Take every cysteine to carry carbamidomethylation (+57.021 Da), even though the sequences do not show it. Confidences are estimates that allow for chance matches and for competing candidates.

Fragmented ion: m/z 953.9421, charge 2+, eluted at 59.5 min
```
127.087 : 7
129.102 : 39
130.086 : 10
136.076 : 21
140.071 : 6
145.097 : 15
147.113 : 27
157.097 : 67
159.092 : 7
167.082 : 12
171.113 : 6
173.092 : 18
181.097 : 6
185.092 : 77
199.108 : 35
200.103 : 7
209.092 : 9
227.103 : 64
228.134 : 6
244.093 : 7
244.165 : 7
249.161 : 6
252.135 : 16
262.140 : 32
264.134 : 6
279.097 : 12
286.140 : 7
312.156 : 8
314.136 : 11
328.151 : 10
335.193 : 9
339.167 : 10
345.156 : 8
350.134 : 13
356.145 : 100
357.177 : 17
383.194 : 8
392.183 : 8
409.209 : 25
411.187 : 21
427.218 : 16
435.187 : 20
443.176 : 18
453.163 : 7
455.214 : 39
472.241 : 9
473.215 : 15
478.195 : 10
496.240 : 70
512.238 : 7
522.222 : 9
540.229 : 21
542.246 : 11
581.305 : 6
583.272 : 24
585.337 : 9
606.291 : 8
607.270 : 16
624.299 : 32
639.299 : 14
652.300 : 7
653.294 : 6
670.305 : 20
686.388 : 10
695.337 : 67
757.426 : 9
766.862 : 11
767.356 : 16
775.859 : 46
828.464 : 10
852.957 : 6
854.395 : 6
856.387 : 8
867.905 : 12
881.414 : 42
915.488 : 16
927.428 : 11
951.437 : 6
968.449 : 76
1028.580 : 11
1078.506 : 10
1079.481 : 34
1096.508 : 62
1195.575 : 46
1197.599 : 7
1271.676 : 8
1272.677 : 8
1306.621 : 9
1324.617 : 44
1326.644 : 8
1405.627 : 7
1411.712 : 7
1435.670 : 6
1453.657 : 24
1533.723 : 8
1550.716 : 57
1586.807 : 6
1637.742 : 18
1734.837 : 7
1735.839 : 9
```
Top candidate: ATPSPEEVQSWAQSFDK, probability 0.99
PTMs: none
Formula: C84H123N21O30
Calculated monoisotopic mass: 1905.8745 Da
Error: -2.5 ppm
Explained intensity: 79%
Stretches of unproven order: A1-T2
Assigned peaks:
129.10 → y1-H2O
130.09 → y1-NH3
145.10 → a2
147.11 → y1
157.10 → int(PS-CO)
159.09 → imm W
167.08 → int(PS-H2O)
171.11 → int(TP-CO)
173.09 → b2
181.10 → int(TP-H2O)
185.09 → int(PS)
199.11 → int(TP)
200.10 → int(AQ)
209.09 → int(PE-H2O)
227.10 → int(PE)
228.13 → int(VQ)
252.14 → b3-H2O
262.14 → y2
286.14 → int(TPS)
314.14 → int(SPE)
339.17 → b4-H2O
345.16 → int(SWA)
350.13 → int(SFD)
356.15 → int(PEE)
357.18 → b4
383.19 → int(TPSP)
392.18 → y3-NH3
409.21 → y3
411.19 → int(PSPE)
443.18 → int(SPEE)
455.21 → int(PEEV)
473.22 → int(QSWA)
478.20 → int(QSFD)
496.24 → y4
540.23 → int(PSPEE)
583.27 → b6
606.29 → y5-H2O
607.27 → y5-NH3
624.30 → y5
639.30 → int(PSPEEV)
670.31 → int(PEEVQS)
695.34 → y6
766.86 → y13-H2O²⁺
767.36 → y13-H2O²⁺+i
775.86 → y13²⁺
867.91 → y15²⁺
881.41 → y7
968.45 → y8
1079.48 → y9-NH3
1096.51 → y9
1195.58 → y10
1324.62 → y11
1453.66 → y12
1550.72 → y13
1637.74 → y14

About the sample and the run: The biological source of the sample is Homo sapiens. Recorded for this sample: clinical group: histologically normal; time: adult; material: monocytes; extract: basic reversed-phase peptide fractionation; method: basic reversed-phase fractionation, LTQ Orbitrap Elite; fraction: 09. The method of fragmentation was HCD.